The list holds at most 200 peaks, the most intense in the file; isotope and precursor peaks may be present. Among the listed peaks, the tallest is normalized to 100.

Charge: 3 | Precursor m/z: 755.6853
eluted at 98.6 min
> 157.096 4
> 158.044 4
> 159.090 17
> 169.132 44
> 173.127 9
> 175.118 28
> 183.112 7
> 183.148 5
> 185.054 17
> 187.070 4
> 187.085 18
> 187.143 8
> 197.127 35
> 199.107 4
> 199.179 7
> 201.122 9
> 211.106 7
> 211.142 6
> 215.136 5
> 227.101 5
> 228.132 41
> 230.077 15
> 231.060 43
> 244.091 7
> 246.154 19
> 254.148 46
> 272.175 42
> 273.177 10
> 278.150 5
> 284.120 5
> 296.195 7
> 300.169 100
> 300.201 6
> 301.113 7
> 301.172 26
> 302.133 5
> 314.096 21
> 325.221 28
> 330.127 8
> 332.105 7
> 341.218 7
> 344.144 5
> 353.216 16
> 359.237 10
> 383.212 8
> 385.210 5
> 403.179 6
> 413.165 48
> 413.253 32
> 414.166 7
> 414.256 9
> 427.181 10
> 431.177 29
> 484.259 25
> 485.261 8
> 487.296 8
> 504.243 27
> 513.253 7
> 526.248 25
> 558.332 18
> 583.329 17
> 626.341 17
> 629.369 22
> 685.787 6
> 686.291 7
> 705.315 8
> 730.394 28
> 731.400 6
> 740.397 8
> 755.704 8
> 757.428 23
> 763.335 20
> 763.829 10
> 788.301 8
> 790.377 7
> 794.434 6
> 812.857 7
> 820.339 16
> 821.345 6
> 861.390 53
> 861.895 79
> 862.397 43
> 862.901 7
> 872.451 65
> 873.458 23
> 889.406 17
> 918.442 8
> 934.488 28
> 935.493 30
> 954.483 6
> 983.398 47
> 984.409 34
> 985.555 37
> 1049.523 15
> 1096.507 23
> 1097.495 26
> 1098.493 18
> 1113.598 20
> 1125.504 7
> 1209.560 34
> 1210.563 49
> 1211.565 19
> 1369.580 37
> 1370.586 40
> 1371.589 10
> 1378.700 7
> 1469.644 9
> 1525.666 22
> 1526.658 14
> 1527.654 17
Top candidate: N[+0.9840]DVTLPVGVC[+57.0215]C[+57.0215]DGFFVTHAR - highly likely, 95%
Mods: deamidation on N1, carbamidomethylation on C10 and carbamidomethylation on C11
Molecular formula: C98H149N27O31S2
Calculated monoisotopic mass: 2264.0354 Da
Bond coverage: 16 of 19
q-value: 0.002
Marked peaks: 175.118 is y1+, 246.154 is y2+, 383.212 is y3+, 484.259 is y4+, 583.329 is y5+, 730.394 is y6+, 934.488 is y8+, 1049.523 is y9+, 1209.560 is y10+, 1369.580 is y11+, 1525.666 is y13+, 763.335 is y13++, 812.857 is y14++, 861.390 is y15++, 231.060 is b2+, 330.127 is b3+, 431.177 is b4+, 413.165 is b4-H2O+, 526.248 is b5-H2O+, 1370.586 is b13-H2O+, 302.133 is a3+, 403.179 is a4+, 254.148 is int PVG, 353.216 is int PVGV, 414.166 is b4-H2O+ isotope, 485.261 is y4+ isotope, 731.400 is y6+ isotope, 861.895 is y15++ isotope, 862.397 is y15++ 2nd isotope, 862.901 is y15++ 3rd isotope, 935.493 is y8+ isotope, 1210.563 is y10+ isotope, 1211.565 is y10+ 2nd isotope, 1371.589 is b13-H2O+ isotope, 1526.658 is y13+ isotope, 1527.654 is y13+ 2nd isotope

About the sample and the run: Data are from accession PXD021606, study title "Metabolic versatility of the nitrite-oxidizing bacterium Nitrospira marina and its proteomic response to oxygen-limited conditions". Sampled organism(s): Nitrospira marina Nb-295. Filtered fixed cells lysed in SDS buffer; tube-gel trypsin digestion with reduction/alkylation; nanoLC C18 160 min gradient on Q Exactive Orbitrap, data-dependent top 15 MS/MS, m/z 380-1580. Digestion: trypsin. Instrument = Q Exactive.